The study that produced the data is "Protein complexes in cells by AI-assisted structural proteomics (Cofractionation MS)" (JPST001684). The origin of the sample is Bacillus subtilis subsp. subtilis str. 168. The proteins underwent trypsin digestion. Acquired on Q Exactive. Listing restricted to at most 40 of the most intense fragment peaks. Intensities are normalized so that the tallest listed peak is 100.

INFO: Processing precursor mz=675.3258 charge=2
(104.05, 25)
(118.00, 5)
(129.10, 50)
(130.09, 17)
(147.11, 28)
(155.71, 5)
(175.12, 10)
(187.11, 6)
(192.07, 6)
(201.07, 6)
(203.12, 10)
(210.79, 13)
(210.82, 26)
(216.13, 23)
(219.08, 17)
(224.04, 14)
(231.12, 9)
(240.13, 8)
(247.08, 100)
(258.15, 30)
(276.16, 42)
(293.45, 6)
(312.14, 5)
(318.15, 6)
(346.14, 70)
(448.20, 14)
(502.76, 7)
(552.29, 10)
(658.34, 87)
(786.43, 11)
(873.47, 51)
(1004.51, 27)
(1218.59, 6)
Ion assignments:
m/z 147.11: y1 +K
m/z 276.16: y2 +E
m/z 448.20: y4 +GD
m/z 658.34: y6 +PL
m/z 786.43: y7 +K
m/z 873.47: y8 +S
m/z 1004.51: y9 +M
m/z 502.76: y9²⁺
m/z 552.29: y10²⁺ +V
m/z 1218.59: y11 +D
m/z 247.08: b2 +MD
m/z 346.14: b3 +V
m/z 129.10: y1-H2O
m/z 130.09: y1-NH3
m/z 258.15: y2-H2O
m/z 219.08: a2
m/z 318.15: a3
m/z 203.12: internal VM-CO
m/z 216.13: internal SK
m/z 231.12: internal VM
m/z 104.05: immonium M
Match: MDVMSKPLGDEK, almost certain, 99%
Modified residues: none
Chemical formula: C56H96N14O20S2
Calculated mass: 1348.6367 Da
Intensity explained: 85%
Bonds covered: 9 of 11
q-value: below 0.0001
Protein: Putative ATP-binding protein YdiF (ydiF, O05519)
Position in protein: 299-310
Measured neutral mass: 1348.637 Da
Residues the ladder does not order: P7-L8, G9-D10